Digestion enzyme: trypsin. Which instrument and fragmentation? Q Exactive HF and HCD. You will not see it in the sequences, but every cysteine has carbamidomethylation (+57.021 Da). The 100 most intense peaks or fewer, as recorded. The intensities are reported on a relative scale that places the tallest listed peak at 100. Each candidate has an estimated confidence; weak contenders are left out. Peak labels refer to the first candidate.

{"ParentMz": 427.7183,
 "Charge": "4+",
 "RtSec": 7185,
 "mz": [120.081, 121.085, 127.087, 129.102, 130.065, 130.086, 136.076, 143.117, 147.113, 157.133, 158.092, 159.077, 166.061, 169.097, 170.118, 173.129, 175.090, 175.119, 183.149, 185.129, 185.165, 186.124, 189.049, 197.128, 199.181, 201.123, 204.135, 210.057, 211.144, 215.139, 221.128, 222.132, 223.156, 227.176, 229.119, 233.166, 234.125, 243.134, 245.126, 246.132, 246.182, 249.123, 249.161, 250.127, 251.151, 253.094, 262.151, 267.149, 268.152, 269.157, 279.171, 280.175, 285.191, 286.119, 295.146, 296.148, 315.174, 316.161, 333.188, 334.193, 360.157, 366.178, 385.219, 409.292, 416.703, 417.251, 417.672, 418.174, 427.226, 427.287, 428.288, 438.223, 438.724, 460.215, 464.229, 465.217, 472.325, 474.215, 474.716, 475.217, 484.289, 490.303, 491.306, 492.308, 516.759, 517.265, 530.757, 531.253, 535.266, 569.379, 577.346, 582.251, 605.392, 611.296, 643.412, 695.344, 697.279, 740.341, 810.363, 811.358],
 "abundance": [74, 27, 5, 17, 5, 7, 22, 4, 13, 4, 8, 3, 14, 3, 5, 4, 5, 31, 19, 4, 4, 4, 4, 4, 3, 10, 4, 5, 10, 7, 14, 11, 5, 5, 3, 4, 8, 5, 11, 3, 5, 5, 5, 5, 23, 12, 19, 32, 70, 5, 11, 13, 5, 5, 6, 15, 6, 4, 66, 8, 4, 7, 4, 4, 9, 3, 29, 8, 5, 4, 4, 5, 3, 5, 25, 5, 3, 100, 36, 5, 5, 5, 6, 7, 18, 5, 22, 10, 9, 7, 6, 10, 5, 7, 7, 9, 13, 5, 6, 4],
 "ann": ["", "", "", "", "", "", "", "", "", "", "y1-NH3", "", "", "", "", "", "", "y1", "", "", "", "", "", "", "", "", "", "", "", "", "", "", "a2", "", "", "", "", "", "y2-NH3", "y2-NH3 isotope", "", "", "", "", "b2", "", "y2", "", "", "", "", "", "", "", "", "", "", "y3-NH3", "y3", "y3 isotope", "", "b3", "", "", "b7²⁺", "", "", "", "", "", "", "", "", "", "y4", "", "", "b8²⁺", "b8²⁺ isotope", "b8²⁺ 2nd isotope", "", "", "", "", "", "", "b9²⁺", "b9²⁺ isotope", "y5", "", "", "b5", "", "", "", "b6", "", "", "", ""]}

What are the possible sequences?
{"IHDSEIHDLLAMASR": 0.99}

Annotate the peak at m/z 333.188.
m/z 333.188 is identified as y3, representing the last 3 residues (ASR), charge 1+.

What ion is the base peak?
m/z 474.215 is identified as b8²⁺, representing the first 8 residues (IHDSEIHD), charge 2+.

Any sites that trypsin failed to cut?
None present.